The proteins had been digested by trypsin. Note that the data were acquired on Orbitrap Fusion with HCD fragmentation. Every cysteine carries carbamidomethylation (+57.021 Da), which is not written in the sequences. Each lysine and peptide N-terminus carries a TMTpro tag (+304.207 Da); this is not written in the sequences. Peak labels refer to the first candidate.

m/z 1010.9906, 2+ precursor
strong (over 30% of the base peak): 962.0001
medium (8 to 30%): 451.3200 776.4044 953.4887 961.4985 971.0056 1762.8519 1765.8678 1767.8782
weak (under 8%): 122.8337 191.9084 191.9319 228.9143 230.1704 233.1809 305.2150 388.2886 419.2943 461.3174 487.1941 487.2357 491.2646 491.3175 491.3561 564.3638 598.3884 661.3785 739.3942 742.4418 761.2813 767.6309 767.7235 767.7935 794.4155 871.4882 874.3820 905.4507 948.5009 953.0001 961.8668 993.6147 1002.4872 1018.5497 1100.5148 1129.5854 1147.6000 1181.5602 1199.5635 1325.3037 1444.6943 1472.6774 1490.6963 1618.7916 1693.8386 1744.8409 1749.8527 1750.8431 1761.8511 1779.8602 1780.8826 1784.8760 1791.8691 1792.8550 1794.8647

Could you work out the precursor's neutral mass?
It is 2019.967 Da, since (m/z − 1.00728) × 2 gives that value.

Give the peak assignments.
451.3200 y1 | 598.3884 y2 | 742.4418 y4 | 871.4882 y5 | 1018.5497 y6 | 1147.6000 y7 | 461.3174 b1 | 874.3820 b4 | 1129.5854 y7-18 | 661.3785 b3-98 | 776.4044 b4-98 | 905.4507 b5-98 | 1181.5602 b7-98 | 1472.6774 b10-98 | 564.3638 a2 | 962.0001 precursor-98^2 | 1002.4872 precursor-17^2 | 305.2150 intact tag

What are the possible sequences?
1) RMS(+79.97)DEFEGSFK: confident, 99%